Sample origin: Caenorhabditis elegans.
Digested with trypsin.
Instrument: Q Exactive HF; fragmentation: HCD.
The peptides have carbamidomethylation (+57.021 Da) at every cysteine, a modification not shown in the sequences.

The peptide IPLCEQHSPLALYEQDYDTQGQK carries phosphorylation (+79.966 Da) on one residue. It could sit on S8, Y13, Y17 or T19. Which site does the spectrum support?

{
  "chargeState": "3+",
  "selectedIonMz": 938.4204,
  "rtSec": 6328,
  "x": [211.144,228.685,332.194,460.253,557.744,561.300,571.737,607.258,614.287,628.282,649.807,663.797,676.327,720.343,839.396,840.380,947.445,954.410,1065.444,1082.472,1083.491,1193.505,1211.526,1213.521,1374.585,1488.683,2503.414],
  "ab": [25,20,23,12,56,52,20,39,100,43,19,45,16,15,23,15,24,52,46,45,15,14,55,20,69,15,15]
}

The observation of b_10^2+ at 628.282, b_11^2+ at 663.797 and y_11 at 1374.585 is consistent with S8 and inconsistent with Y13. S8, not Y17, is consistent with y_8 at 954.410, y_10 at 1211.526 and y_11 at 1374.585. Ion evidence (y_8 at 954.410, y_10 at 1211.526 and y_11 at 1374.585) fits S8, not T19. The answer is S8, corresponding to IPLCEQHS[+79.9663]PLALYEQDYDTQGQK.

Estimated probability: 99%
Peak labels: 211.14 [b_2]; 332.19 [y_3]; 460.25 [y_4]; 561.30 [y_5]; 571.74 [b_9^2+]; 628.28 [b_10^2+]; 663.80 [b_11^2+]; 676.33 [y_6]; 720.34 [b_12^2+]; 839.40 [y_7]; 947.45 [b_8-98]; 954.41 [y_8]; 1065.44 [y_9-17]; 1082.47 [y_9]; 1193.51 [y_10-18]; 1211.53 [y_10]; 1374.59 [y_11]